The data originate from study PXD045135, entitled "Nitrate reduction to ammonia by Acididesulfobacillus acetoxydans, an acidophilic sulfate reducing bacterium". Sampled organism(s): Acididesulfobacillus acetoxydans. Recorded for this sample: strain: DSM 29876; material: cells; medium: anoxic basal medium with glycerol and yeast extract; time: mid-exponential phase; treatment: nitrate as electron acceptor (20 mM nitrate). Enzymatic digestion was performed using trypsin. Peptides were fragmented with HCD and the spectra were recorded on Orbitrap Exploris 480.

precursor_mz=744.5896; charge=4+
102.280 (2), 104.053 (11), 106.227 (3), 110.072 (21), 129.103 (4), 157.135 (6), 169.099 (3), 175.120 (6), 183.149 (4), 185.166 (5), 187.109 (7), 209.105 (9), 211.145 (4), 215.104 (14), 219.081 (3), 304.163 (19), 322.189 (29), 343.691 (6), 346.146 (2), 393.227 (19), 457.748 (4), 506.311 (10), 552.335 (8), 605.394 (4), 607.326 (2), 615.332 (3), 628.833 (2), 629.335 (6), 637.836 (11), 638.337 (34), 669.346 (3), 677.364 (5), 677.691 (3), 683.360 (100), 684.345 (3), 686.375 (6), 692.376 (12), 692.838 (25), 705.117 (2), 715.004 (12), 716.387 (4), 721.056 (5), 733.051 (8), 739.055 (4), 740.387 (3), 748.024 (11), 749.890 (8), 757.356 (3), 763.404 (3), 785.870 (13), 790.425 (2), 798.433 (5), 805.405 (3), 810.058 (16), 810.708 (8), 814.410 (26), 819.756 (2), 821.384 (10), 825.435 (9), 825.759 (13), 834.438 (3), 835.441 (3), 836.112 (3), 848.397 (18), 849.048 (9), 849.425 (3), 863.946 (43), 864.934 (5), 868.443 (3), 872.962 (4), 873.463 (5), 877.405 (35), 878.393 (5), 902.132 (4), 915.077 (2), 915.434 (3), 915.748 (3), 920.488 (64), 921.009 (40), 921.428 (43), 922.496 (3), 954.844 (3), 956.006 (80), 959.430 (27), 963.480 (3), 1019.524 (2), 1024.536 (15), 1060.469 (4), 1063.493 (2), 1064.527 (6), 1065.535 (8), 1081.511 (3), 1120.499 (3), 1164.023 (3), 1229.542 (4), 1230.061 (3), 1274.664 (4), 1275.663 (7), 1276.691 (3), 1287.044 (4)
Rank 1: VDMSDWVSREEAGEPARPAAGSGSGGDER
ID confidence: 99%
PTMs: none
Formula: C120H187N39O48S
Cleavages seen: 14 of 28
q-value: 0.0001
Protein match: Methionine--tRNA ligase (metG, A0A8S0WVU4)
Organism: Acididesulfobacillus acetoxydans
Observed mass: 2974.329 Da
Order not fixed by the main ion series: S8-E11, P15-R17, P18-D27
Assignments:
y(1)	175.120
y(2)	304.163
y(12)	1060.469
y(15)++	692.838
y(16)++	757.356
y(17)++	785.870
y(18)++	821.384
y(22)+++	715.004
y(23)+++	748.024
y(24)+++	810.058
y(25)+++	848.397
y(26)+++	877.405
y(28)+++	959.430
b(2)	215.104
b(3)	346.146
y(22)-NH3++	1063.493
a(2)	187.109
immonium M	104.053
Another precursor seems to contribute: VIPLTEAESTGITR (2+), giving y(7) 763.404, y(8) 834.438, y(9) 963.480, y(10) 1064.527, y(12) 1274.664